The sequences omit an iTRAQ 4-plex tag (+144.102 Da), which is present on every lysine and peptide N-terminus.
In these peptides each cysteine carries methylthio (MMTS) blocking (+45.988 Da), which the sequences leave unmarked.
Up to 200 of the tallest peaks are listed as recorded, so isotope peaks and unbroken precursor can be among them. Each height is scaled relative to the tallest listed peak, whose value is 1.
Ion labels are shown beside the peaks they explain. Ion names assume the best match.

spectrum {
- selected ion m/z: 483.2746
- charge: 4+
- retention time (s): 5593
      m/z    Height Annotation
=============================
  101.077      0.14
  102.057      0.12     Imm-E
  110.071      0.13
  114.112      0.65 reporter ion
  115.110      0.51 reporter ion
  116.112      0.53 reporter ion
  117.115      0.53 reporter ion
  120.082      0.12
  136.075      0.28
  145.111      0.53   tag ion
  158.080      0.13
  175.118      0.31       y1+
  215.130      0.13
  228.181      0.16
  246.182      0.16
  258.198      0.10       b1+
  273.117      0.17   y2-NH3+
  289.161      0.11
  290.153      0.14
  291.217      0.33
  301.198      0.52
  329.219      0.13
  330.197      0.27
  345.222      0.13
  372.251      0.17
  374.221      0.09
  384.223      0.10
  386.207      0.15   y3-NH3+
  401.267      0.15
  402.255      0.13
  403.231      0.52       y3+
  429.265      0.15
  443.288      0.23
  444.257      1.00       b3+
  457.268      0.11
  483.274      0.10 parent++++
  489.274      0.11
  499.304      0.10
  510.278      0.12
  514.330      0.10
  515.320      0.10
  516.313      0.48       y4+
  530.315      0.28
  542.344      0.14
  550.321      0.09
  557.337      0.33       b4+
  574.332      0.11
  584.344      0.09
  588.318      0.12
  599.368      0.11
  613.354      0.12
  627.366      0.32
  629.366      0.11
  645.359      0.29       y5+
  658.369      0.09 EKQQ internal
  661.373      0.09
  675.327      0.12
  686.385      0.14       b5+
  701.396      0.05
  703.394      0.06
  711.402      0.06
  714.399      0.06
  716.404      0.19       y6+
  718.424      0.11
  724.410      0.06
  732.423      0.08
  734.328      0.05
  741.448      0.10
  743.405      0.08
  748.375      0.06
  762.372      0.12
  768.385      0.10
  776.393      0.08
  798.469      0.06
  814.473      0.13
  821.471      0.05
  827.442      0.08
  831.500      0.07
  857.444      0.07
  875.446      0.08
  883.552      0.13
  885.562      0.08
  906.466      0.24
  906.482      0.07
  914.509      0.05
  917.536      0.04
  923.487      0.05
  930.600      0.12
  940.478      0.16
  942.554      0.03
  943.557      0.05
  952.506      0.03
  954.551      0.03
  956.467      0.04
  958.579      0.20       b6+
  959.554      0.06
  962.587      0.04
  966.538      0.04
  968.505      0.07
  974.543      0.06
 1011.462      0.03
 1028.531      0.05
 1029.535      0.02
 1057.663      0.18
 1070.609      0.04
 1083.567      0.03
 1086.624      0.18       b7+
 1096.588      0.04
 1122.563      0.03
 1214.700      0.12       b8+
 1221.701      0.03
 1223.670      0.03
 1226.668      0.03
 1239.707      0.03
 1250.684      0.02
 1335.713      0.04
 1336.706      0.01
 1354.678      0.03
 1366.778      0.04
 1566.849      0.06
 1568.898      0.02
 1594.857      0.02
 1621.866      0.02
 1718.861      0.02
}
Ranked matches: {"LADLEKQQAEILDR": "99%"}
Precursor error: -4.2 ppm
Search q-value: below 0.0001
From protein: Uncharacterized protein (DN052_08180, A0A2W1K453)
Location: 16-29
Species: Acidithiobacillus ferrooxidans

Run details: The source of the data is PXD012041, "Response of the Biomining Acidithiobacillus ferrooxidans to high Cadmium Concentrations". Organism(s): Acidithiobacillus ferrooxidans ATCC 53993. Conditions of this sample: strain: ATCC 53993; material: cells; itraq mix: control (114), adapted to 100 mM CdSO4 (115), 60 min shock in 75 mM CdSO4 (116). Protein digestion was performed with trypsin. MS/MS acquired on TripleTOF 5600.